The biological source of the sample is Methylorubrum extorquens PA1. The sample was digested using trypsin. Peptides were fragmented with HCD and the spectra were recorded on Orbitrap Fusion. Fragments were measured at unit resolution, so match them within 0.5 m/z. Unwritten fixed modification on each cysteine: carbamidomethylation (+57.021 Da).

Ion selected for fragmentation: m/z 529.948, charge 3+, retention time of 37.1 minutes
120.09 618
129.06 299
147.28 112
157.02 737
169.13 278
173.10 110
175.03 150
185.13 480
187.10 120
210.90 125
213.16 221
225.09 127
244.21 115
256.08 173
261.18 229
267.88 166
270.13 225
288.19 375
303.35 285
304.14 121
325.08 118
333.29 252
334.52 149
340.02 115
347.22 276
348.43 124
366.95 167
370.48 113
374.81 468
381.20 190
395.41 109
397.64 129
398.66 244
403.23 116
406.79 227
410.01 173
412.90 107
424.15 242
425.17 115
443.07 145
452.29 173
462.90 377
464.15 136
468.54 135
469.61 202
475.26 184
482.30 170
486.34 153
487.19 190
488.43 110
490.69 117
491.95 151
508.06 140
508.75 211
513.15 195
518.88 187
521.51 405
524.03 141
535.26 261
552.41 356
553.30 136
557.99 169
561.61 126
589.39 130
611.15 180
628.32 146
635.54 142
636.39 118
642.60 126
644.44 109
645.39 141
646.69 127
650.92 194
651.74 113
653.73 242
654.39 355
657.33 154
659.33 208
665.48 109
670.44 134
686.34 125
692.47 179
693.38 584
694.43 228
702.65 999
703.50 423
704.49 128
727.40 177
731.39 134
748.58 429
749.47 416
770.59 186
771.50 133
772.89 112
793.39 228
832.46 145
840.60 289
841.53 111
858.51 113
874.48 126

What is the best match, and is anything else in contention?
1) LVSHAANFPVQYNK	0.99

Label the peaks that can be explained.
* 120.09 = F immonium
* 147.28 = y1
* 185.13 = a2
* 213.16 = b2
* 261.18 = y2
* 347.22 = b7(2+)
* 374.81 = y6(2+)
* 424.15 = y3
* 469.61 = b9(2+)
* 518.88 = b10(2+)
* 552.41 = y4
* 553.30 = y4+i
* 693.38 = b7
* 694.43 = b7+i
* 748.58 = y6
* 840.60 = b8
* 841.53 = b8+i

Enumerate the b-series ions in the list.
b2, b7, b8, b9 and b10.

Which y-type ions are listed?
y1, y2, y3, y4 and y6.

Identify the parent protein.
2-isopropylmalate synthase (leuA, A0A2N9AQT8), residues 279 to 292.

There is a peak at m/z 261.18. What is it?
m/z 261.18 is y2: the last 2 residues (NK), charge 1+.